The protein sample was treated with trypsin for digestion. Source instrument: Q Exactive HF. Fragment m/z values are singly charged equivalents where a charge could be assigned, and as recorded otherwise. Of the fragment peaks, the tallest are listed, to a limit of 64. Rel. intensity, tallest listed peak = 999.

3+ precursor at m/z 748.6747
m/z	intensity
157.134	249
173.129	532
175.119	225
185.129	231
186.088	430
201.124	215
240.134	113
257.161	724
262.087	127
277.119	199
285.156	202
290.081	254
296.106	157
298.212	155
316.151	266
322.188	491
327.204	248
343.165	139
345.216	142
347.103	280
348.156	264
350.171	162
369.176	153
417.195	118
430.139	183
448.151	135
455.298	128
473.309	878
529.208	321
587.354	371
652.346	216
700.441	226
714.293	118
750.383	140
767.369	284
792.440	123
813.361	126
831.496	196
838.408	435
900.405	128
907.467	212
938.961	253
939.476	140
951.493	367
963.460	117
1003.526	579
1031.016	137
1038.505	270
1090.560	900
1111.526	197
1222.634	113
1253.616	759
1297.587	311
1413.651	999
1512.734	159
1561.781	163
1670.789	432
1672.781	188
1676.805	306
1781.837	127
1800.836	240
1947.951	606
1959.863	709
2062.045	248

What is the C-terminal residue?
Lysine, K.

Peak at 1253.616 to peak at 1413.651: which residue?
Gap: 160.035 | Match: cysteine (C) with carbamidomethylation | Residue mass: 160.031

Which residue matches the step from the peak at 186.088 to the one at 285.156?
The two peaks differ by 99.068; this matches valine (V), residue mass 99.068.

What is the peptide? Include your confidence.
AGGVC[+57.0215]EGTVC[+57.0215]YSGDMLNPTKK
Posterior probability: 99%
Runners-up: none in contention

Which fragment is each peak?
1413.651: y12+, 1090.560: y10+, 473.309: y4+, 1253.616: y11+, 257.161: a4+, 1959.863: y17+, 1003.526: y9+, 1670.789: y15+, 186.088: b3+, 587.354: y5+, 347.103: int. C[+57.0215]EG, 327.204: int. PTK, 700.441: y6+, 285.156: b4+, 1512.734: y13+, 448.151: int. C[+57.0215]EGT, 455.298: y4-H2O+, 1781.837: y16-H2O+, 813.361: b9-H2O+, 714.293: b8-H2O+

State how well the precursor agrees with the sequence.
A theoretical m/z of 748.6746 puts the error at +0.1 ppm.

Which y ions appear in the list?
y4, y5, y6, y9, y10, y11, y12, y13, y15 and y17.

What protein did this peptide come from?
Pyruvate carboxylase (SMACR_05967, A0A8S8ZUM7), residues 669 to 689.

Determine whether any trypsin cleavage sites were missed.
No cut occurred after K20, so the count is 1.